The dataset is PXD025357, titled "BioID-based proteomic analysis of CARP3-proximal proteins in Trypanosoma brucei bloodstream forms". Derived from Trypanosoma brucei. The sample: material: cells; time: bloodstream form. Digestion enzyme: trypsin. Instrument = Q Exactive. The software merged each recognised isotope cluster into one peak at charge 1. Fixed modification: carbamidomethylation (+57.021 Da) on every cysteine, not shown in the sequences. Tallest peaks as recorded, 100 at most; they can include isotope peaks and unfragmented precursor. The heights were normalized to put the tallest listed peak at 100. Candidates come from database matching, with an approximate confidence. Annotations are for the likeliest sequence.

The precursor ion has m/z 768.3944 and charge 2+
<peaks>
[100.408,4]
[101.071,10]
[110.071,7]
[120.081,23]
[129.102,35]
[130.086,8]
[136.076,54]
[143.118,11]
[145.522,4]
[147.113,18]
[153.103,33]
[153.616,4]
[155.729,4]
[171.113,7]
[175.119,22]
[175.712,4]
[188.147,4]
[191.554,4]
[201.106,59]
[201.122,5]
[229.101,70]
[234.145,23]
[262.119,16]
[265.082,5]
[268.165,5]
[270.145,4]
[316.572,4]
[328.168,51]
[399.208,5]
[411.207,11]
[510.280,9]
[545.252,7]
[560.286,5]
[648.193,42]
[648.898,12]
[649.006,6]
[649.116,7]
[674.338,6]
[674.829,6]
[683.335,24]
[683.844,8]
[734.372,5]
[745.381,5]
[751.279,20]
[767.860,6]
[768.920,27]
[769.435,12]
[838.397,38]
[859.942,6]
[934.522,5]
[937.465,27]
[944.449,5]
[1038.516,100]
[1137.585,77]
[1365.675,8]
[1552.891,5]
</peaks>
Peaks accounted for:
1038.516	y9
1137.585	y10
229.101	PM internal
201.106	PM-CO internal
328.168	PMV internal
838.397	y7
129.102	y1-H2O
153.103	b2-H2O
937.465	y8
683.335	y12^2
234.145	y2
147.113	y1
143.118	a2
130.086	y1-NH3
1365.675	y12
171.113	b2
674.829	y12-NH3^2
674.338	y12-H2O^2
560.286	y10-H2O^2
399.208	b4
201.122	VT internal
268.165	b3
What it could be:
#1 VAPMVTVE(+14.02)CTTVSK - very likely
Molecular formula: C65H114N16O22S2
Error: +0.5 ppm
Share of listed intensity explained: 63%
Residues whose order the peaks leave open: V1-A2, E8-V12